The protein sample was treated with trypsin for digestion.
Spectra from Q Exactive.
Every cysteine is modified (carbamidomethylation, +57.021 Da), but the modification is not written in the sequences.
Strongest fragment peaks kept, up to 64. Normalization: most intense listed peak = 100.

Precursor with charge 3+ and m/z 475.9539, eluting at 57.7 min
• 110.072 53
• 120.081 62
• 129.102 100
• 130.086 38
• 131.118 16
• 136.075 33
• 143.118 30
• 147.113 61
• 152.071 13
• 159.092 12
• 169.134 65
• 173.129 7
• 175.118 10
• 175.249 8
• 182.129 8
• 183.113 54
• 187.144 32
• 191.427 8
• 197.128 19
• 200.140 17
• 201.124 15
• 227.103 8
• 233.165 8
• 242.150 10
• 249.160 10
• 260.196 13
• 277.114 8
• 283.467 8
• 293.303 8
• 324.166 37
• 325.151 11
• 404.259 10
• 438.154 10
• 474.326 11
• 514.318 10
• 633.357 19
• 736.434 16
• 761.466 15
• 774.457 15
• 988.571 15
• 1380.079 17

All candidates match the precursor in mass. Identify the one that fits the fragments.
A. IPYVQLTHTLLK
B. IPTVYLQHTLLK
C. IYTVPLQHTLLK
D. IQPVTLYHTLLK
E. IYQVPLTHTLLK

It is D, IQPVTLYHTLLK.

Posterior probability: 0.99
Ions assigned:
147.113 y1
260.196 y2
187.144 y3(2+)
474.326 y4
774.457 y6
988.571 y8
242.150 b2
129.102 y1-18
130.086 y1-17
110.072 immonium H
136.075 immonium Y